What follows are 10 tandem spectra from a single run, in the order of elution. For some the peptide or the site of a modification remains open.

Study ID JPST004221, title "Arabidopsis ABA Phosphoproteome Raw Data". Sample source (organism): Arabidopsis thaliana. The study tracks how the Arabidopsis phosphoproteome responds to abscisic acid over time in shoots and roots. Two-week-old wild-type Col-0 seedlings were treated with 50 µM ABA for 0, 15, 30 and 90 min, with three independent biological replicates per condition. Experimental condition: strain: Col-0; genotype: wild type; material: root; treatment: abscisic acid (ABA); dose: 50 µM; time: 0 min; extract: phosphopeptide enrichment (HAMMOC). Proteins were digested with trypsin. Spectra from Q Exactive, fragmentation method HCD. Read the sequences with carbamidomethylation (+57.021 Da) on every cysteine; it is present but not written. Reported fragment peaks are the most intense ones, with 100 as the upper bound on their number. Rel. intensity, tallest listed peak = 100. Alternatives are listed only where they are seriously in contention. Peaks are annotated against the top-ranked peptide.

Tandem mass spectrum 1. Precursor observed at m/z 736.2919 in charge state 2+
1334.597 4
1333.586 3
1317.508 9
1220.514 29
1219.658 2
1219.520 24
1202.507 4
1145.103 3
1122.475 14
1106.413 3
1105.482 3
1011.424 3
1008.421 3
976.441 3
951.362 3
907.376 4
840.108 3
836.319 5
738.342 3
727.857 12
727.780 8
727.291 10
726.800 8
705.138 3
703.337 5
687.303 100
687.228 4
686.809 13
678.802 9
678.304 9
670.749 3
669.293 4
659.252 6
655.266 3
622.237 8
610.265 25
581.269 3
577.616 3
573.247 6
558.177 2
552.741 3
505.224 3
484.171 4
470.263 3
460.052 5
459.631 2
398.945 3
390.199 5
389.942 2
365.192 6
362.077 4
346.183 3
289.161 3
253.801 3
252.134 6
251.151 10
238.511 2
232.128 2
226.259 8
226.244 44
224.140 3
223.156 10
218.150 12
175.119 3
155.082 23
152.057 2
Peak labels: 175.119 y1 +R, 289.161 y2 +N, 836.319 y6, 951.362 y7 +D, 1317.508 y11, 659.252 y11++, 155.082 b2 +GP, 252.134 b3 +P, 738.342 y6-H3PO4, 1122.475 y10-H3PO4, 1219.520 y11-H3PO4, 610.265 y11-H3PO4++, 224.140 a3, 687.303 prec-H3PO4++, 727.291 prec-H2O++, 727.780 prec-NH3++, 1220.514 y11-H3PO4 13C
Assignment: GPPPGDDHWGS[Phospho]NR, 99%

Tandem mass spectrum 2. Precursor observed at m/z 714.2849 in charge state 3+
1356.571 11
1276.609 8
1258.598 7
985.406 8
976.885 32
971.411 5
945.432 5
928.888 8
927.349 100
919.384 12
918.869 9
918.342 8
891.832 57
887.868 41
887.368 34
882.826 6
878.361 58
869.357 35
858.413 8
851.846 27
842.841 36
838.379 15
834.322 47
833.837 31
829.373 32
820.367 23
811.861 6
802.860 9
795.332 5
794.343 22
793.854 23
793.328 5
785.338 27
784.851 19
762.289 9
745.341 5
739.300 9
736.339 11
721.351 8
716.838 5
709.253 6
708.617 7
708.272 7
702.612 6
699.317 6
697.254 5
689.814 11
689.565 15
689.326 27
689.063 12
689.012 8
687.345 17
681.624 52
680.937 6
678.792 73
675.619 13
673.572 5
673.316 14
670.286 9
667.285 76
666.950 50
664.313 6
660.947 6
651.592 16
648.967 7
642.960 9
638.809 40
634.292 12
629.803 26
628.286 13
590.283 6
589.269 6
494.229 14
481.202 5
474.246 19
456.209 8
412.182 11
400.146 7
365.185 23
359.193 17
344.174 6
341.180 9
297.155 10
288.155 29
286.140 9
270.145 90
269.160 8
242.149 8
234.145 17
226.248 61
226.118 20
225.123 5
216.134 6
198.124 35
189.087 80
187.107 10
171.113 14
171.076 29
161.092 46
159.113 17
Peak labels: 234.145 y2 +SK, 365.185 y3 +M, 494.229 y4 +E, 721.351 y6 +NI, 858.413 y7 +H, 590.283 y10++ +PHS, 1276.609 y11 +P, 638.809 y11++, 834.322 y14++ +GS[Phospho]S[Phospho], 891.832 y15++ +D, 927.349 y16++ +A, 976.885 y17++ +V, 651.592 y17+++, 189.087 b2 +TS, 288.155 b3 +V, 359.193 b4 +A, 216.134 y2-H2O, 1258.598 y11-H2O, 629.803 y11-H2O++, 673.316 y12-H3PO4++, 842.841 y15-H3PO4++, 882.826 y15-H2O++, 878.361 y16-H3PO4++, 918.342 y16-H2O++, 971.411 y18-H3PO4++, 171.076 b2-H2O, 270.145 b3-H2O, 341.180 b4-H2O, 456.209 b5-H2O, 161.092 a2, 681.624 prec-H3PO4+++, 159.113 int(SV-CO), 171.113 int(VA), 187.107 int(SV), 286.140 int(VAD)
Assignment: TSVADGS[Phospho]S[Phospho]PPHSHNIEMSK, 70%; alternatively TSVADGSS[Phospho]PPHS[Phospho]HNIEMSK, 20%; alternatively TSVADGS[Phospho]SPPHS[Phospho]HNIEMSK, 5%
Too few site-determining ions to place the modification firmly.

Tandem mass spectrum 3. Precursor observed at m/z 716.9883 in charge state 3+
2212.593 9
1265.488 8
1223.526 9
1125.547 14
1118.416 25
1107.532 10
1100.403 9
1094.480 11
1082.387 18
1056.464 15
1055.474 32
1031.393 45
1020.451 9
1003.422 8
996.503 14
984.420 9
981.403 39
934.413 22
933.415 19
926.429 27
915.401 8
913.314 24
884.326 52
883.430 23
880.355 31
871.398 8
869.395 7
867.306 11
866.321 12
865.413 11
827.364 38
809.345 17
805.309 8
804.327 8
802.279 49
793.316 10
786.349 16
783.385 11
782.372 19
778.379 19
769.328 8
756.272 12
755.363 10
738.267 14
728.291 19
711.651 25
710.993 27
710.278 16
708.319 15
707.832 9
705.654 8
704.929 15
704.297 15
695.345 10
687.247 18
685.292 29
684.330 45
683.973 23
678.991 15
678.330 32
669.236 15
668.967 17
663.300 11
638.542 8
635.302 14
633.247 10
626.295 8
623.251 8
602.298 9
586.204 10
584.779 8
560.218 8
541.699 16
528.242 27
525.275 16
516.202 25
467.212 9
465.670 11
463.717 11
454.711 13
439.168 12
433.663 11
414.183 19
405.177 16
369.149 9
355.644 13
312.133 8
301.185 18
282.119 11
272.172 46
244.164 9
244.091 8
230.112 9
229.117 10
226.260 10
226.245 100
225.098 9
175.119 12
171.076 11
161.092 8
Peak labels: 244.164 y2 +PK, 301.185 y3 +G, 525.275 y5 +SH, 793.316 y7 +TS[Phospho], 880.355 y8 +S, 981.403 y9 +T, 1094.480 y10 +L, 1223.526 y11 +E, 934.413 y19++, 668.967 y20+++ +H, 282.119 b3 +GSH, 369.149 b4 +S, 728.291 b9, 827.364 b10 +V, 414.183 b10++, 926.429 b11 +V, 463.717 b11++, 1055.474 b12 +E, 528.242 b12++, 584.779 b13++ +L, 635.302 b14++ +T, 695.345 y7-H3PO4, 782.372 y8-H3PO4, 883.430 y9-H3PO4, 996.503 y10-H3PO4, 1125.547 y11-H3PO4, 623.251 b8-H2O, 312.133 b8-H2O++, 710.278 b9-H2O, 355.644 b9-H2O++, 809.345 b10-H2O, 405.177 b10-H2O++, 454.711 b11-H2O++, 626.295 b14-H2O++, 684.330 prec-H3PO4+++, 710.993 prec-H2O+++
Assignment: GSHSGTGGSVVELTSTS[Phospho]SHGPK, 75%; alternatively GSHSGTGGSVVELTST[Phospho]SSHGPK, 20%; alternatively GSHSGTGGSVVELTSTSS[Phospho]HGPK, 5%
Too few site-determining ions to place the modification firmly.

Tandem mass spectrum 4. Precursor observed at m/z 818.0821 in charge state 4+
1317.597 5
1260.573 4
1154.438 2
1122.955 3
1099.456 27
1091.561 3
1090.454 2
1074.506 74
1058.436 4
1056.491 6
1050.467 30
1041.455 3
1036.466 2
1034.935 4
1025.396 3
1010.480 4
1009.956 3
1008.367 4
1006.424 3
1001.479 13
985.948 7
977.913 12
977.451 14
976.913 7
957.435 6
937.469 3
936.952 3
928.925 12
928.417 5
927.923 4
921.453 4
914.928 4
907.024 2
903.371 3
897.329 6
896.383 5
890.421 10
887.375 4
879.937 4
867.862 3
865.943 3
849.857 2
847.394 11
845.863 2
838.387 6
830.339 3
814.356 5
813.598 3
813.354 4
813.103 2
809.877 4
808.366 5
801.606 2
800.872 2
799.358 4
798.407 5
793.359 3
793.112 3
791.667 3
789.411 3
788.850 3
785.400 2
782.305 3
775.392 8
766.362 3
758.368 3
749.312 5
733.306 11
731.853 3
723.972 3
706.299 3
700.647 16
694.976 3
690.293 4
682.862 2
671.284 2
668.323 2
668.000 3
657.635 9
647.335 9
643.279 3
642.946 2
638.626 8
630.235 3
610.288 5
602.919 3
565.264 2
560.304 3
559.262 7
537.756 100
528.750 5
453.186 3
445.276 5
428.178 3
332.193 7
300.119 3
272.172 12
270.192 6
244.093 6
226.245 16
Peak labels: 272.172 y2 +PR, 453.186 y3 +T[Phospho], 782.305 y6 +DDV, 897.329 y7 +D, 1025.396 y8 +Q, 1154.438 y9 +E, 845.863 b14++, 903.371 b15++ +D, 976.913 b16++ +F, 1058.436 b17++ +Y, 1122.955 b18++ +E, 791.667 b19+++ +Q, 799.358 y7-H3PO4, 1008.367 y8-NH3, 927.923 b16-H3PO4++, 928.417 b16-H3PO4++ 13C
Assignment: TS[Phospho]DQRSNHGKEQIEDFYEQDDDVT[Phospho]PR, 35%; alternatively T[Phospho]SDQRSNHGKEQIEDFYEQDDDVT[Phospho]PR, 35%; alternatively TSDQRS[Phospho]NHGKEQIEDFYEQDDDVT[Phospho]PR, 20%
Too few site-determining ions to place the modification firmly.

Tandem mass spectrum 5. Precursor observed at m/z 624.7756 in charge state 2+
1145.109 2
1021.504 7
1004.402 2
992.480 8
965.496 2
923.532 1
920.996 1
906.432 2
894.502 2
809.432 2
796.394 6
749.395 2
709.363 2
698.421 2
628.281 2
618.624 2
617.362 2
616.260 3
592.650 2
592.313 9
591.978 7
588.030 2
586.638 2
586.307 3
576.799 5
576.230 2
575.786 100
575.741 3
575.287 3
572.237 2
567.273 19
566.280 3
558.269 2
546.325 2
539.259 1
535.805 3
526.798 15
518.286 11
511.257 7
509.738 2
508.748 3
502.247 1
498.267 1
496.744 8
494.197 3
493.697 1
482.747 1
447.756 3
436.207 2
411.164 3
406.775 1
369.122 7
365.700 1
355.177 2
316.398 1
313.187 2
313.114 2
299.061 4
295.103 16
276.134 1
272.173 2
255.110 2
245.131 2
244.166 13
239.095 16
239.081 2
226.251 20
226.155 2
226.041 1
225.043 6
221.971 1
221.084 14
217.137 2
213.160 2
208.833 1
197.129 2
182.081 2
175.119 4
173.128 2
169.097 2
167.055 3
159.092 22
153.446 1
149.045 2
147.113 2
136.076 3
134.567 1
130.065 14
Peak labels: 147.113 y1 +K, 244.166 y2 +P, 411.164 y3 +S[Phospho], 539.259 y4 +K, 709.363 y6 +GL, 796.394 y7 +S, 226.155 y2-H2O, 313.187 y3-H3PO4, 698.421 y7-H3PO4, 482.747 y9-H3PO4++, 355.177 b3-H3PO4, 575.786 prec-H3PO4++, 616.260 prec-NH3++, 159.092 W immonium
Assignment: WS[Phospho]VSGLKS[Phospho]PK, 99%

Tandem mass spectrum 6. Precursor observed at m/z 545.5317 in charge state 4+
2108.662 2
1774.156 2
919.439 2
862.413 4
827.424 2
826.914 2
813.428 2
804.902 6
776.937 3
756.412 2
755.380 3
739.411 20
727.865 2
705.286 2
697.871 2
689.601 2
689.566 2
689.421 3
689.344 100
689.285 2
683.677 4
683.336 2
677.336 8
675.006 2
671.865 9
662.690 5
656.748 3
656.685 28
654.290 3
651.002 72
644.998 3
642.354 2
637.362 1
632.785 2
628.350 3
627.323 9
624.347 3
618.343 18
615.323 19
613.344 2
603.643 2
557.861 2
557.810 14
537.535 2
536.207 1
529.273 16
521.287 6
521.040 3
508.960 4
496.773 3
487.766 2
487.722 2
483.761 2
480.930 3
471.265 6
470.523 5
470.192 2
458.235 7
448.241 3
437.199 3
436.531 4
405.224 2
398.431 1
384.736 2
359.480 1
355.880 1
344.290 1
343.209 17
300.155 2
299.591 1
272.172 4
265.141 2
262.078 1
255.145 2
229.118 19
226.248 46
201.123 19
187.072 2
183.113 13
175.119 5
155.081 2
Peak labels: 175.119 y1 +R, 272.172 y2 +P, 343.209 y3 +A, 458.235 y4 +D, 529.273 y5 +A, 265.141 y5++, 642.354 y6 +L, 739.411 y7 +P, 677.336 y12++, 727.865 y13++ +T, 826.914 y15++ +PT, 603.643 y16+++ +R, 627.323 y17+++ +A, 651.002 y18+++ +A, 689.344 y19+++ +D, 229.118 b2 +LD, 300.155 b3 +A, 624.347 b6 +ARP, 255.145 y2-NH3, 628.350 b12-H2O++, 671.865 b13-H3PO4++, 776.937 b15-H3PO4++, 201.123 a2, 521.040 prec-H3PO4++++, 187.072 int(DA), 521.287 prec-H3PO4++++ 13C, 827.424 y15++ 13C
Assignment: LDAARPTTPRPPS[Phospho]PLADAPR, 60%; alternatively LDAARPTT[Phospho]PRPPSPLADAPR, 35%
Too few site-determining ions to place the modification firmly.

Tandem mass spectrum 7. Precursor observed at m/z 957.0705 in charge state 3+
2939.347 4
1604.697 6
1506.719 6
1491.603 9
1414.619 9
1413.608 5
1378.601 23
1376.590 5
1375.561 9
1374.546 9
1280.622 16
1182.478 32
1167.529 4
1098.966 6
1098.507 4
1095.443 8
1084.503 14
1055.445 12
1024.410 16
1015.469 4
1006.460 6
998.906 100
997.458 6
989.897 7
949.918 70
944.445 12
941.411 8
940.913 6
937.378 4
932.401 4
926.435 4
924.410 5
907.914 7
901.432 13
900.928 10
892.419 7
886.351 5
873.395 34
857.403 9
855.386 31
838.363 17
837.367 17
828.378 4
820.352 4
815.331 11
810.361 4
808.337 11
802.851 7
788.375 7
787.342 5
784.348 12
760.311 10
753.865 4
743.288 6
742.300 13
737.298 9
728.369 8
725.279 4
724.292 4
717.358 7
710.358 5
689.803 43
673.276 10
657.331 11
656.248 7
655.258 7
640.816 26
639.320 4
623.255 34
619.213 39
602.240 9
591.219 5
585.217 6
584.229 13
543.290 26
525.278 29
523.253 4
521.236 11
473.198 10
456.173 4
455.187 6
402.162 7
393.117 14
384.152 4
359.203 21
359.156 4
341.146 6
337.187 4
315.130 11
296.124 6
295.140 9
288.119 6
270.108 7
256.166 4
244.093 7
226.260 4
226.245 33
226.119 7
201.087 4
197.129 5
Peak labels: 359.203 y3 +PSR, 623.255 y5 +PS[Phospho], 737.298 y6 +N, 808.337 y7 +A, 937.378 y8 +E, 1024.410 y9 +S, 1095.443 y10 +A, 1182.478 y11 +S, 1378.601 y13 +PV, 689.803 y13++, 1604.697 y15 +PE, 802.851 y15++, 886.351 y16++ +S[Phospho], 998.906 y18++ +PQ, 1055.445 y19++ +L, 1098.966 y20++ +S, 201.087 b2 +EA, 288.119 b3 +S, 359.156 b4 +A, 473.198 b5 +N, 602.240 b6 +E, 673.276 b7 +A, 760.311 b8 +S, 873.395 b9 +L, 1098.507 b11 +PQ, 1491.603 b14 +S[Phospho]PE, 525.278 y5-H3PO4, 639.320 y6-H3PO4, 710.358 y7-H3PO4, 926.435 y9-H3PO4, 1084.503 y11-H3PO4, 1280.622 y13-H3PO4, 640.816 y13-H3PO4++, 1506.719 y15-H3PO4, 753.865 y15-H3PO4++, 837.367 y16-H3PO4++, 949.918 y18-H3PO4++, 989.897 y18-H2O++, 1006.460 y19-H3PO4++, 270.108 b3-H2O, 341.146 b4-H2O, 455.187 b5-H2O, 456.173 b5-NH3, 584.229 b6-H2O, 585.217 b6-NH3, 656.248 b7-NH3, 742.300 b8-H2O, 743.288 b8-NH3, 855.386 b9-H2O, 1167.529 b12-H3PO4, 924.410 prec-H3PO4+++, 197.129 int(PV), 226.119 int(PQ), 244.093 int(NE), 315.130 int(ANE), 393.117 int(PQS[Phospho]), 402.162 int(SANE), 619.213 int(PQS[Phospho]PE)
Assignment: EASANEASLPQS[Phospho]PEPVSASEANPS[Phospho]PSR, 98%

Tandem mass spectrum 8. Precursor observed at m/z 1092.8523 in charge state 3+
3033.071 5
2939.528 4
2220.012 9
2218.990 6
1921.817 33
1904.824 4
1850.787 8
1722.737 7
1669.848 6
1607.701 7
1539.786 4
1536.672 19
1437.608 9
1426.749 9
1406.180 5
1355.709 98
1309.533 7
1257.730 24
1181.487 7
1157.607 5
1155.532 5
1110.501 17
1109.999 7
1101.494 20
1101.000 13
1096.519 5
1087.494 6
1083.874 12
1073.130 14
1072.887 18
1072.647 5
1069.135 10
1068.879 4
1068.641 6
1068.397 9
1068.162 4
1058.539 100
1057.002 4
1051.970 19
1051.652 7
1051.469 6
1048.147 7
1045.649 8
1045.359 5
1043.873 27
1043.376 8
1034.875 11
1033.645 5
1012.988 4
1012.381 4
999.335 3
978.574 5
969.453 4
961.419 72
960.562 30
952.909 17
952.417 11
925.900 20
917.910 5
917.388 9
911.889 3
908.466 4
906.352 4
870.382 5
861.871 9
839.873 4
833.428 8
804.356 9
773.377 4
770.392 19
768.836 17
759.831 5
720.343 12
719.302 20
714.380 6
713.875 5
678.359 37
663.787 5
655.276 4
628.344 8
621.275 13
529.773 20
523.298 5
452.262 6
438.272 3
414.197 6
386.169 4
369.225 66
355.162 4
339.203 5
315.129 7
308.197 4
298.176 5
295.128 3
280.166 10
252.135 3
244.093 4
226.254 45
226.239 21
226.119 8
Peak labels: 369.225 y3 +PPR, 621.275 y5 +AT[Phospho], 720.343 y6 +V, 833.428 y7 +I, 1058.539 y9 +PQ, 529.773 y9++, 1157.607 y10 +V, 1355.709 y12 +PT, 678.359 y12++, 1426.749 y13 +A, 713.875 y13++, 1669.848 y15 +DQ, 1181.487 b11, 1309.533 b12 +Q, 655.276 b12++, 1437.608 b13 +Q, 719.302 b13++, 1536.672 b14 +V, 768.836 b14++, 1607.701 b15 +A, 804.356 b15++, 1722.737 b16 +D, 861.871 b16++, 1850.787 b17 +Q, 925.900 b17++, 1921.817 b18 +A, 961.419 b18++, 2218.990 b21 +PTV, 1109.999 b21++, 452.262 y4-H3PO4, 523.298 y5-H3PO4, 960.562 y9-H3PO4, 1257.730 y12-H3PO4, 355.162 b4-H2O, 759.831 b14-H2O++, 917.388 b17-NH3++, 952.417 b18-H2O++, 952.909 b18-NH3++, 1051.469 b20-H2O++, 1101.000 b21-H2O++, 1101.494 b21-NH3++, 226.119 int(PQ), 244.093 int(NE), 280.166 int(PTV-H2O), 298.176 int(PTV), 315.129 int(ADQ), 339.203 int(PQI), 386.169 int(ADQA), 414.197 int(QVAD), 438.272 int(VPQI), 714.380 y13++ 13C, 1110.501 b21++ 13C
Assignment: DGVTQNEHQGDQQVADQAPTVPQIVAT[Phospho]PPR, 99%

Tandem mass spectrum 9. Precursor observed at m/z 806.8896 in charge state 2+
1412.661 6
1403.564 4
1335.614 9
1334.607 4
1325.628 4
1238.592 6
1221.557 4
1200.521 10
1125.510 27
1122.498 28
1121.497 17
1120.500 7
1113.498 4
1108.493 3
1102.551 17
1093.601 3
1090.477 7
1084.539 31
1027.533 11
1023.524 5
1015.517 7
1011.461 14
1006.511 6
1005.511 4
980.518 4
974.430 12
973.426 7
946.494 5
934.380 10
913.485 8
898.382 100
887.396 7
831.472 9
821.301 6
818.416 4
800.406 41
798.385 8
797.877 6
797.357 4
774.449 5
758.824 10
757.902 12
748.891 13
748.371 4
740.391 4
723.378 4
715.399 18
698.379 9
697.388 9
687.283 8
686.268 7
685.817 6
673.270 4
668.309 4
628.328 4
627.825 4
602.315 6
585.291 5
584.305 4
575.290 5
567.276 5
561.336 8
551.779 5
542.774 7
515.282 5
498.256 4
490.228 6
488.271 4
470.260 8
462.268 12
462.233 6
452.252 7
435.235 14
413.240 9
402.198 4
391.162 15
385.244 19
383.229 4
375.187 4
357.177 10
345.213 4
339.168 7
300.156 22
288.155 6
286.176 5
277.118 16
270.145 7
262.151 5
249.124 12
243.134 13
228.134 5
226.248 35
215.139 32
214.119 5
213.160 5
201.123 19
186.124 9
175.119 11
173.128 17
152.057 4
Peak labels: 175.119 y1 +R, 435.235 y3 +PY, 673.270 y5 +AS[Phospho], 898.382 y7 +PQ, 1011.461 y8 +L, 1125.510 y9 +N, 1238.592 y10 +L, 1325.628 y11 +S, 1412.661 y12 +S, 201.123 b2 +SL, 288.155 b3 +S, 375.187 b4 +S, 488.271 b5 +L, 602.315 b6 +N, 715.399 b7 +L, 575.290 y5-H3PO4, 800.406 y7-H3PO4, 913.485 y8-H3PO4, 1027.533 y9-H3PO4, 1108.493 y9-NH3, 1221.557 y10-NH3, 270.145 b3-H2O, 357.177 b4-H2O, 470.260 b5-H2O, 584.305 b6-H2O, 585.291 b6-NH3, 697.388 b7-H2O, 173.128 a2, 757.902 prec-H3PO4++, 797.877 prec-H2O++, 228.134 int(LN), 402.198 int(SSLN), 798.385 prec-H2O++ 13C
Assignment: SLSSLNLPQAS[Phospho]PYR, 99%

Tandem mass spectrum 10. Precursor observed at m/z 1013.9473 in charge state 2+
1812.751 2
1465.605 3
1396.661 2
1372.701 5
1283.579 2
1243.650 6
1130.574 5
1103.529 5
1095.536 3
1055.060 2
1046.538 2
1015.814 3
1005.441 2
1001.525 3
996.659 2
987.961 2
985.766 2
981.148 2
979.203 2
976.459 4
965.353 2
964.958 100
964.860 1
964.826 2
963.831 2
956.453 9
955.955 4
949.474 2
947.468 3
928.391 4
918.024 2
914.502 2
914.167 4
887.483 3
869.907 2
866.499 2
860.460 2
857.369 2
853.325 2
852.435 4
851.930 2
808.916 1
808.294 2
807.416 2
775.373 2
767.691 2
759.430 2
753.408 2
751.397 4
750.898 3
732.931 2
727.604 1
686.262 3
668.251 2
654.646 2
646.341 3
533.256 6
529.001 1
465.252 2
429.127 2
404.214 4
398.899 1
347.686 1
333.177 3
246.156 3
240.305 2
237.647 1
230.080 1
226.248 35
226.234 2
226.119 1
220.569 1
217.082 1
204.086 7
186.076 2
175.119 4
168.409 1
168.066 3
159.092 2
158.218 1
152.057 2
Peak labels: 333.177 y3 +GEK, 404.214 y4 +A, 533.256 y5 +E, 646.341 y6 +I, 759.430 y7 +I, 887.483 y8 +Q, 1001.525 y9 +N, 1130.574 y10 +E, 1243.650 y11 +L, 1372.701 y12 +E, 750.898 y13++ +K, 851.930 y15++ +SD, 429.127 b4-H3PO4, 686.262 b6-H3PO4, 928.391 b8-H3PO4, 1283.579 b11-H3PO4, 1396.661 b12-H3PO4, 964.958 prec-H3PO4++, 1005.441 prec-NH3++, 751.397 y13++ 13C, 852.435 y15++ 13C
Assignment: [Acetyl]-S[Phospho]DSDKELENQIIEAGEK, 98%